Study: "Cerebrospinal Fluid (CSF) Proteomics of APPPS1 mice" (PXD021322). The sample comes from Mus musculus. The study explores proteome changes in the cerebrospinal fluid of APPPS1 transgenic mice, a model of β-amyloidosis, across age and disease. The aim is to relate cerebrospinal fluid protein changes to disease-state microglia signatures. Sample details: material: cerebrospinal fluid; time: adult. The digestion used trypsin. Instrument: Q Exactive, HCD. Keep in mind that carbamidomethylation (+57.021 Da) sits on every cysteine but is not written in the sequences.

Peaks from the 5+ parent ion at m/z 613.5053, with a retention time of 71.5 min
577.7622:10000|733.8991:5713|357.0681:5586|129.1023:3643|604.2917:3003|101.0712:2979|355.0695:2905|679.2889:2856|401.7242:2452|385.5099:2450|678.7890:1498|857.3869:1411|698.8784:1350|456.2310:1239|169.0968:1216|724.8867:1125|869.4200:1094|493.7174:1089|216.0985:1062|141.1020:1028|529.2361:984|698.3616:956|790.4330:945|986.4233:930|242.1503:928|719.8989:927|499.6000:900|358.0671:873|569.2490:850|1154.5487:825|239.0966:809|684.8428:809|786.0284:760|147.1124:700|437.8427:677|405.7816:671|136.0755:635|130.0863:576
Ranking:
#1 LGPLKEEKADSVAGAIQSDPAEGSQESHGR - fairly confident, 90%
Elemental formula: C127H207N39O49
Calculated mass: 3062.4905 Da
Mass error: -0.1 ppm
Share of listed intensity explained: 52%
Bond coverage: 8 of 29
Measured neutral mass: 3062.490 Da
Order not shown by the fragments: L1-A15, S18-D19, G23-E26, S27-R30
Annotated peaks: immonium Q 101.0712 | int. PA-28 141.1020 | int. PA 169.0968 | int. QS 216.0985 | int. IQ 242.1503 | y11(3+) 385.5099 | y4 456.2310 | y9(2+) 493.7174 | y10(2+) 529.2361 | y11-17(2+) 569.2490 | y11(2+) 577.7622 | y13(2+) 678.7890 | b15-18(2+) 724.8867 | b15(2+) 733.8991 | b16(2+) 790.4330 | y8 857.3869 | y9 986.4233